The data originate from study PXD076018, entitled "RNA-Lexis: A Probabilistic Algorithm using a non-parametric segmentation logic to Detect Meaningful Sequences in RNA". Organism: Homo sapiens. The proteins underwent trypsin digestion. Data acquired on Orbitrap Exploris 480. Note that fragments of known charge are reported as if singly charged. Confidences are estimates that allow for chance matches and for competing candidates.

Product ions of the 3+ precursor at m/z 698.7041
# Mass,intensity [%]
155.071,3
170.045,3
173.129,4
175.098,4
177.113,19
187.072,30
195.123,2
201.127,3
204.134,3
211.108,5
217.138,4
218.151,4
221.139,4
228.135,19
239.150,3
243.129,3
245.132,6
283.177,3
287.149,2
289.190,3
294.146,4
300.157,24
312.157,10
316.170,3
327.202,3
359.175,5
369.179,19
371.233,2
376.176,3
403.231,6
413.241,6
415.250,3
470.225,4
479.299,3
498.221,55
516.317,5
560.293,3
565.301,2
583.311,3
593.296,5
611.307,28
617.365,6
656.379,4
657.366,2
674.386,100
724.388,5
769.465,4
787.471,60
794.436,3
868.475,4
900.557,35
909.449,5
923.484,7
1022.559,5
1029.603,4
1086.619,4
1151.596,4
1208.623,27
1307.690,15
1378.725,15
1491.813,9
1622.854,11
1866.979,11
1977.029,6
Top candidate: VQMIMLAVGEVEDSIFKK(cam) - 0.50; else VQMIMLAVGEVEDSIFK(cam)K - 0.25
Precursor neutral mass: 2093.090 Da
Peak assignments, assuming the first: y1+ (204.134); b2-NH3+ (211.108); b2+ (228.135); int(MLA) (316.170); b3+ (359.175); int(MIM) (376.176); y3+ (479.299); y6+ (794.436); y15++ (868.475); y7+ (923.484); y8+ (1022.559); y9+ (1151.596); y10+ (1208.623); y11+ (1307.690); y12+ (1378.725); y13+ (1491.813); y14+ (1622.854); y16+ (1866.979); y17-H2O+ (1977.029)